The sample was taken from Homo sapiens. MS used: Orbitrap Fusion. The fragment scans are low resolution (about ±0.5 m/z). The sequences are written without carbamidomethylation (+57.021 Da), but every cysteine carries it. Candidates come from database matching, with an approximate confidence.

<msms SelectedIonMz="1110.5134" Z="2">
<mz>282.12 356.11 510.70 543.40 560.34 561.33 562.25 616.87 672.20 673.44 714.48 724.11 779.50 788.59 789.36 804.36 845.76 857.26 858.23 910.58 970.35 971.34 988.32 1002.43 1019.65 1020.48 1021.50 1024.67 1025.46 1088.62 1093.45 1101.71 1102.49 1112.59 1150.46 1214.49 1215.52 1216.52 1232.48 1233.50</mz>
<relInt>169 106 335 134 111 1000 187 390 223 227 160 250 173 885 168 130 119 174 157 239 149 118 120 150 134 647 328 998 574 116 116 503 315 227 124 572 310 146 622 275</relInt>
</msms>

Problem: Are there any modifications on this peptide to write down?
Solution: Yes, it is modified: a heavy SILAC label on R17 and a heavy SILAC label on R19.

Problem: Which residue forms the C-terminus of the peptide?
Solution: R, arginine.

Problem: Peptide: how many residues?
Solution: Length: 19 residues.

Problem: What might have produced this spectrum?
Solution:
#1 GDVEEDETIPDSEQDIR[Label:13C(6)15N(4)]PR[Label:13C(6)15N(4)] (99%)

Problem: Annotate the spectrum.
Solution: 282.12 (y2), 543.40 (y4-18), 561.33 (y4), 562.25 (y4 M+1), 616.87 (y10^2+), 673.44 (y11^2+), 724.11 (y12^2+), 779.50 (y13-18^2+), 788.59 (y13^2+), 804.36 (y6), 845.76 (y14^2+), 857.26 (b8-18), 910.58 (y15^2+), 970.35 (b9-18), 971.34 (b9-18 M+1), 988.32 (b9), 1002.43 (y8-18), 1020.48 (y8), 1021.50 (y8 M+1), 1024.67 (y17^2+), 1101.71 (precursor-18^2+), 1232.48 (y10), 1233.50 (y10 M+1)

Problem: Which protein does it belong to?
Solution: Transportin-1 (TNPO1, Q92973), residues 328 to 346.

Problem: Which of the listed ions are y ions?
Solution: y2, y4, y6, y8, y10, y11, y12, y13, y14, y15 and y17.